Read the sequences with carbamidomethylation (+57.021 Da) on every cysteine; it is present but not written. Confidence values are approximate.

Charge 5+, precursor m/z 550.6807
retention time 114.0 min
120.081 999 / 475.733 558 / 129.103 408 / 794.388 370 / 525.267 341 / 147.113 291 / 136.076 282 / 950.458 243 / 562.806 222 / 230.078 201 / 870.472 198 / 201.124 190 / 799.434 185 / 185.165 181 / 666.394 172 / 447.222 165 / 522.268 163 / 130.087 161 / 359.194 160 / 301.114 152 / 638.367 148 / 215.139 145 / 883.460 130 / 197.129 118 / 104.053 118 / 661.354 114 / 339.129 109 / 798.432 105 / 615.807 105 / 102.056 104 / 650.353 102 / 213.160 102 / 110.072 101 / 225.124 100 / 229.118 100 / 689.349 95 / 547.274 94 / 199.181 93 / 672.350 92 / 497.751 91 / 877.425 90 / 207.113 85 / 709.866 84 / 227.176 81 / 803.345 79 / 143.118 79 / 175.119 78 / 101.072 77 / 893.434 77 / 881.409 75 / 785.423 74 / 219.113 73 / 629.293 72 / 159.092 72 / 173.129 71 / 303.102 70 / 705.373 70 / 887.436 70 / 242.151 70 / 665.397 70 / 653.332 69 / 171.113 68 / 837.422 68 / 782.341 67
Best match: KPIAGGGGFSDKDLEDIVGGGEYKPDK [90%]
Mods: none
Monoisotopic mass: 2748.3606 Da
Precursor error: +2.4 ppm
Protein match: CD99 antigen-like protein 2 (CD99L2, Q8TCZ2)
Protein's organism: Homo sapiens
Observed mass: 2748.367 Da
Assignments: 120.081 imm(F), 475.733 y9^2, 129.103 y1-18, 794.388 b16^2, 525.267 y10^2, 147.113 y1, 136.076 imm(Y), 950.458 y9, 201.124 internal DL-28, 185.165 internal IV-28, 447.222 y8^2, 130.087 y1-17, 359.194 y3, 301.114 internal GGGE, 638.367 b8, 197.129 b4-17^2, 615.807 b13^2, 102.056 imm(E), 650.353 y5, 213.160 internal IV, 229.118 internal DL, 547.274 prec-17^5, 672.350 b14^2, 893.434 y8, 785.423 b9, 242.151 internal IAG

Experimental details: This sample is of Homo sapiens origin. Conditions of this sample: material: brain tissue; clinical group: idiopathic Parkinson's disease. The digesting enzyme was trypsin. Instrument: Q Exactive HF, HCD.